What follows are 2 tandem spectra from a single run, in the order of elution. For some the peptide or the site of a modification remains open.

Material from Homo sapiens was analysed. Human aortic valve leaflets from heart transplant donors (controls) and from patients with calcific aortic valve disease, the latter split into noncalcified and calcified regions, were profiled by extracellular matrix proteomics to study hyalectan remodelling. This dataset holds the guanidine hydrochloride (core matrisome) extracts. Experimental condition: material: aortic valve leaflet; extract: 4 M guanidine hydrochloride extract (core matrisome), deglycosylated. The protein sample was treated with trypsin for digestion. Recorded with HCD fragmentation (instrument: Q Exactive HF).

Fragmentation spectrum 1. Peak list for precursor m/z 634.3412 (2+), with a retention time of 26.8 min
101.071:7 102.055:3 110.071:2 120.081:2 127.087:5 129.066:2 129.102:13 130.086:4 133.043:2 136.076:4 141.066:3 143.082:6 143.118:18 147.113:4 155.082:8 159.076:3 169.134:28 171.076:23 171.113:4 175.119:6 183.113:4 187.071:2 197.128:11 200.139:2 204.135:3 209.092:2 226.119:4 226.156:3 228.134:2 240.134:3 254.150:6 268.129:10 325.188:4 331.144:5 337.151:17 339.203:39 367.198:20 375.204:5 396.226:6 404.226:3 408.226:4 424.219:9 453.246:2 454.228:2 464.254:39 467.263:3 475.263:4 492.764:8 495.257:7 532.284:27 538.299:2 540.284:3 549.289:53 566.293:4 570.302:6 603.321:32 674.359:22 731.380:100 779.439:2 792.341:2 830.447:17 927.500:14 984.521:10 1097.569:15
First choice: QLPPSAATVNNR (prob. 65%); else anything else (prob. 35%)
Precursor neutral mass: 1266.668 Da
Fragment annotation: y1 at 175.119; y5 at 603.321; y6 at 674.359; b3 at 339.203; a1 at 101.071

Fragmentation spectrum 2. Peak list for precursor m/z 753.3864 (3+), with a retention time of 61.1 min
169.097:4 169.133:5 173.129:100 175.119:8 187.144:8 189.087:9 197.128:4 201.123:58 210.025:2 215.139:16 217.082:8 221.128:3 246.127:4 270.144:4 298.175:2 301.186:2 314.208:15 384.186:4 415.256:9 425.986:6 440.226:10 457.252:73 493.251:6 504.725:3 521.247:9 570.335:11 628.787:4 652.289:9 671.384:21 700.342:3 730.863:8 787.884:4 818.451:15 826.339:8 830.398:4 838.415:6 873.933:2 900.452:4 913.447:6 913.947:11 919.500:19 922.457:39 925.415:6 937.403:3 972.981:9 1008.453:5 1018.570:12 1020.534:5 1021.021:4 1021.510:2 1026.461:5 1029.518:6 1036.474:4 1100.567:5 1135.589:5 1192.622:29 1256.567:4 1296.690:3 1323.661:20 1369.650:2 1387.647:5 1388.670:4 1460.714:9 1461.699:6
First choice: none found
Precursor neutral mass: 2257.137 Da